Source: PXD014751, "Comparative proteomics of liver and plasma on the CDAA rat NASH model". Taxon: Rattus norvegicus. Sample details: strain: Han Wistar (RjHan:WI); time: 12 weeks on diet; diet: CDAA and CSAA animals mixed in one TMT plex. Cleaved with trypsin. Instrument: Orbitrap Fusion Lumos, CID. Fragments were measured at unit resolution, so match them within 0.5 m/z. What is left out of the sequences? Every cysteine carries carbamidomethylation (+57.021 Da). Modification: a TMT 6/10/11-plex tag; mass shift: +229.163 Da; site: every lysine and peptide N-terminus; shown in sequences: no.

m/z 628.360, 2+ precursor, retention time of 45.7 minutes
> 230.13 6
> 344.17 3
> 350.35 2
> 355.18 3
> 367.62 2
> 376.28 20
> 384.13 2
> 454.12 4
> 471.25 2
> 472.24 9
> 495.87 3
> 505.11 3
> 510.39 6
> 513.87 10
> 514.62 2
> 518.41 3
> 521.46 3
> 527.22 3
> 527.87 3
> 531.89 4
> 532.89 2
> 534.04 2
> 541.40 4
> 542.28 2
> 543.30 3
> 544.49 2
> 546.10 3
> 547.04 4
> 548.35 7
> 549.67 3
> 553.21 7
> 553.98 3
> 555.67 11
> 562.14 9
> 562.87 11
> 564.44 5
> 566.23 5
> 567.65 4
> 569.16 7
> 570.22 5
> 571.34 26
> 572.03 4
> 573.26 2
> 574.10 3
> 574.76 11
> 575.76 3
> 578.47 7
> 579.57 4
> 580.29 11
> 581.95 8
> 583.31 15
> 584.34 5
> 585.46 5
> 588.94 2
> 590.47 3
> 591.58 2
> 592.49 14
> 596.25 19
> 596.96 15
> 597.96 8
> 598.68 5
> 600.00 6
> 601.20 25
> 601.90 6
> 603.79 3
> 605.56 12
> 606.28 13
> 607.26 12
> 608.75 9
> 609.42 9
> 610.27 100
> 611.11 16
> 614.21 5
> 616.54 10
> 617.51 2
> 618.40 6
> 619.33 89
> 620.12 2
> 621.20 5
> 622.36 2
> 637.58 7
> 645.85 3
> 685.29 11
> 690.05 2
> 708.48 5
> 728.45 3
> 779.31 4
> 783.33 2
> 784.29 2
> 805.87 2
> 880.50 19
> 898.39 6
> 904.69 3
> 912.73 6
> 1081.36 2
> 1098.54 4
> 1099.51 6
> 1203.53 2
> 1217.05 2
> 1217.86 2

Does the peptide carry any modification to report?
Negative.

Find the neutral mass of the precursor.
1254.705 Da, found by subtracting 1.00728 from the m/z and multiplying the difference by 2.

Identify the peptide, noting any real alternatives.
1. NQVHGDK 0.85

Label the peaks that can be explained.
b1: 344.17
y1: 376.28
b2: 472.24
a3: 543.30
y3: 548.35
b3: 571.34
parent-H2O^2+: 619.33
y4: 685.29
b4: 708.48
b6: 880.50

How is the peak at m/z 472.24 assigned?
It is b2 at m/z 472.24: the first 2 residues (NQ), charge 1+.